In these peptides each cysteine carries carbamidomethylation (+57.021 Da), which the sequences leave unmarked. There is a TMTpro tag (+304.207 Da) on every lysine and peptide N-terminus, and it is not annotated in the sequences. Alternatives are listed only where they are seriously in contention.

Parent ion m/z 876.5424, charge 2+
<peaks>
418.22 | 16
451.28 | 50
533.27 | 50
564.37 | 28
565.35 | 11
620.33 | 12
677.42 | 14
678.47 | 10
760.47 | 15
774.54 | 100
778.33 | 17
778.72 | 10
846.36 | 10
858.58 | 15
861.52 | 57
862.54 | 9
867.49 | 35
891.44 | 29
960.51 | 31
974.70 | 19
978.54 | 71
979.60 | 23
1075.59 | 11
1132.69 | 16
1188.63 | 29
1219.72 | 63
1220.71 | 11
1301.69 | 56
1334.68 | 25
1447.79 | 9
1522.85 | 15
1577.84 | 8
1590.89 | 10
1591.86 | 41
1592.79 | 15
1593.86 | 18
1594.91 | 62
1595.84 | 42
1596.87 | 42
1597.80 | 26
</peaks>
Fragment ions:
451.28 → y1
564.37 → y2
774.54 → y4
861.52 → y5
974.70 → y6
1132.69 → y8
1219.72 → y9
1334.68 → y10
418.22 → b1
533.27 → b2
620.33 → b3
778.33 → b5
891.44 → b6
978.54 → b7
1188.63 → b9
1301.69 → b10
760.47 → b5-H2O
960.51 → b7-H2O
677.42 → y3 or b4
1075.59 → b8 or y7
867.49 → precursor-H2O(2+)
565.35 → y2 isotope
862.54 → y5 isotope
979.60 → b7 isotope
1220.71 → y9 isotope
Top candidate: LDSGTLSPLLK, 99%
Modified residues: only the fixed ones
Molecular formula: C67[13C]14H140N14[15N]4O23
Calculated mass: 1751.0690 Da
Share of listed intensity explained: 71%

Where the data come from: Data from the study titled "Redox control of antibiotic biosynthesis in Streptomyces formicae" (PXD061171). This sample is of Streptomyces formicae origin. Sample details: material: whole-cell biomass; medium: SFM agar; time: 5 days growth. Digestion protease: trypsin. For these measurements the instrument was Orbitrap Eclipse and fragmentation was done by CID. Fragment masses are of low resolution, good to about 0.5 m/z.